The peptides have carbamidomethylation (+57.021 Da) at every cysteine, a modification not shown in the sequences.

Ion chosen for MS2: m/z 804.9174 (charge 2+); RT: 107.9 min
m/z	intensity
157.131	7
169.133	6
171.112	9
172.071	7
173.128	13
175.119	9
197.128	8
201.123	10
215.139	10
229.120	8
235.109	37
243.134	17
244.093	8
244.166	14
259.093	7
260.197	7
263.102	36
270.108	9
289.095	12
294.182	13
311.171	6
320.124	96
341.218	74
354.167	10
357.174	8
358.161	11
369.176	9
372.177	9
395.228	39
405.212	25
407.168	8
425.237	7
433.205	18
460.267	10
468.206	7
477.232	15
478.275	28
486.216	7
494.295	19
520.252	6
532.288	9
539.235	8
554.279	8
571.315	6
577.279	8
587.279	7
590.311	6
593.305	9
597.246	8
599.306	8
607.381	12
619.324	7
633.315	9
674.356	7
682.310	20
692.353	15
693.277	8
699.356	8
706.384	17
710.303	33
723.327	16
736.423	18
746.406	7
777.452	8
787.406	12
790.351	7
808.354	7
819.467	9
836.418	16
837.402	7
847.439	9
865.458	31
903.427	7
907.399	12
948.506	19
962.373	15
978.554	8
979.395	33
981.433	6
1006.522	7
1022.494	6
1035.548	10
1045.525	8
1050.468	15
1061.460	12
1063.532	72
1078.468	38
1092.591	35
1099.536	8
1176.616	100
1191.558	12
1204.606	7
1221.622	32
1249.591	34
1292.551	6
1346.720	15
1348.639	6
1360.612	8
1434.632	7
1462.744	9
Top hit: DFGIIDEILDHPPK
Certainty: near certain, 99%
Alternatives: n/a
Calculated monoisotopic mass: 1607.8195 Da | Backbone bonds with an ion: 11 of 13 | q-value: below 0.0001 | Protein: ATP-dependent Clp protease proteolytic subunit (g.15580, A0A1B6EX21) | Position in protein: 211-224 | Observed mass: 1607.820 Da | Order taken from the database: D1-F2, P13-K14
Fragment ions: 235.109 a2; 244.166 y2; 263.102 b2; 320.124 b3; 341.218 y3; 358.161 int. IDE; 405.212 a4; 433.205 b4; 460.267 y4-H2O; 478.275 y4; 593.305 y5; 706.384 y6; 790.351 b7; 819.467 y7; 903.427 b8; 948.506 y8; 1045.525 y9-H2O; 1063.532 y9; 1176.616 y10; 1346.720 y12
Looks chimeric with: GNCQIHPGDVLEGGLEELVTFK (3+), giving 172.071 b2; 294.182 y2; 395.228 y3; 494.295 y4; 607.381 y5; 710.303 b6; 736.423 y6; 865.458 y7; 979.395 b9; 1078.468 b10; 1092.591 y10; 1191.558 b11; 1221.622 y11; 1434.632 b14

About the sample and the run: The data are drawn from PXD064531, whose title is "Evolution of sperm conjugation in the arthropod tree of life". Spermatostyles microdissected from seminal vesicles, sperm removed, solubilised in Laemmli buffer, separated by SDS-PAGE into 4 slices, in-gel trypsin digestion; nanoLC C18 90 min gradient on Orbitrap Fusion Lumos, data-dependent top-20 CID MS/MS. Sample conditions: organism: Cuerna striata; material: spermatostyles (pooled from several males); extract: SDS-PAGE gel slice, in-gel tryptic digest; fraction: gel slice 4. Digestion of the proteins employed trypsin. Tandem mass spectra were obtained on Orbitrap Fusion Lumos.